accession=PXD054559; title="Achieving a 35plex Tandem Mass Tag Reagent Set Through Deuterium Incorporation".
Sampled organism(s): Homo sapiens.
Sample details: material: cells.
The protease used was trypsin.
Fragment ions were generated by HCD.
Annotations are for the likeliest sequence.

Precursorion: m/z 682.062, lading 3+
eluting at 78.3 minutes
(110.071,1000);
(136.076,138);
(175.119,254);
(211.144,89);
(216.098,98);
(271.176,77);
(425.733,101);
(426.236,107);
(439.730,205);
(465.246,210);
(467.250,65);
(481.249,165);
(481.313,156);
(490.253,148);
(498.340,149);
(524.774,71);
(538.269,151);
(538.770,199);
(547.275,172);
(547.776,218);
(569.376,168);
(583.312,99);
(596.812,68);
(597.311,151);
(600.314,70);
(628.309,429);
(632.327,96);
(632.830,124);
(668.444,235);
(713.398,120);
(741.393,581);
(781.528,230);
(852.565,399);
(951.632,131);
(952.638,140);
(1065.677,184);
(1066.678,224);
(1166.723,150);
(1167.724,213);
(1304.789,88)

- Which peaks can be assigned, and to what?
  110.071 is Imm-H; 136.076 is Imm-Y; 175.119 is y1; 211.144 is PL internal; 216.098 is TN internal; 271.176 is y2-NH3; 439.730 is b4²⁺; 465.246 is b1; 481.249 is b5-H2O²⁺; 481.313 is y4-NH3; 490.253 is b5²⁺; 498.340 is y4; 538.269 is b6-H2O²⁺; 538.770 is b6-H2O²⁺ M+1; 547.275 is b6²⁺; 547.776 is b6²⁺ M+1; 569.376 is y5; 596.812 is b7²⁺; 600.314 is a2; 628.309 is b2; 632.327 is b8²⁺; 632.830 is b8²⁺ M+1; 668.444 is y6; 713.398 is a3; 741.393 is b3; 781.528 is y7; 852.565 is y8; 951.632 is y9; 952.638 is y9 M+1; 1065.677 is y10; 1066.678 is y10 M+1; 1166.723 is y11; 1167.724 is y11 M+1

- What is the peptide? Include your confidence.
  [TMTpro]-C[Carbamidomethyl]YLHTNVALVAPLLR - firm

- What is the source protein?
  Vam6/Vps39-like protein (VPS39, Q96JC1), residues 467 to 481.

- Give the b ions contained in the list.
  b1, b2, b3, b4, b5, b6, b7 and b8.

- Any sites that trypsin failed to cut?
  Count: 0.